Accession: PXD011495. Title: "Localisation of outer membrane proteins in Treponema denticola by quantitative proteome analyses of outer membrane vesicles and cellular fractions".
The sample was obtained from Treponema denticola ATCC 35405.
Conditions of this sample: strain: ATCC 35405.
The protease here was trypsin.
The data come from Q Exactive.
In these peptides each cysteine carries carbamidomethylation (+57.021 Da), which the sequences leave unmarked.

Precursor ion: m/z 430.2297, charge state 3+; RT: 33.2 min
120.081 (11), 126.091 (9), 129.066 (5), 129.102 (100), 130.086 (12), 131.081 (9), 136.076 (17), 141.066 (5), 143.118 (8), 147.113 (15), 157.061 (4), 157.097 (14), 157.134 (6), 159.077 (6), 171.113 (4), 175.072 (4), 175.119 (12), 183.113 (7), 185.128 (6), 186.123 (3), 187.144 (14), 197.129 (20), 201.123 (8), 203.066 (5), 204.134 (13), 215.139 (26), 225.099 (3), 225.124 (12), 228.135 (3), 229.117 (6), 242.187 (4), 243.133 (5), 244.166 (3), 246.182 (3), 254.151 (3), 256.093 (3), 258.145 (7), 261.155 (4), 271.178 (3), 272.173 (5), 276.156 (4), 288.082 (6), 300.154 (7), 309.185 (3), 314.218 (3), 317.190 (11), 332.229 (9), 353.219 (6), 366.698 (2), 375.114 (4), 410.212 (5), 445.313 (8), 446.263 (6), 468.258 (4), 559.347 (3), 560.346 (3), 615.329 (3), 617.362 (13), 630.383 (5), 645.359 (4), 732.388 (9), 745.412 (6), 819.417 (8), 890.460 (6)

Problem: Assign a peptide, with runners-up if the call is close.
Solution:
1. ELGVASDGDLKGK - 0.99

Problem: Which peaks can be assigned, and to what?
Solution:
y1 147.11
y2 204.13
y3 332.23
y4 445.31
y5 560.35
y6 617.36
y6²⁺ 309.19
y7 732.39
y7²⁺ 366.70
y8 819.42
y8²⁺ 410.21
y9 890.46
b2 243.13
b3 300.15
y1-H2O 129.10
y1-NH3 130.09
y2-H2O 186.12
y3-H2O 314.22
b2-H2O 225.12
a2 215.14
int GVA 228.14
int VAS 258.15
int DGD 288.08
int SDGD 375.11

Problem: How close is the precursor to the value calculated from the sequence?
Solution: The calculated m/z comes out at 430.2296, for an error of +0.2 ppm.

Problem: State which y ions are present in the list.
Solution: y1, y2, y3, y4, y5, y6, y7, y8 and y9.

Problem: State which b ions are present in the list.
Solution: b2 and b3.

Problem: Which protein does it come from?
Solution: Urocanate hydratase (hutU, Q73JG9), residues 236 to 248.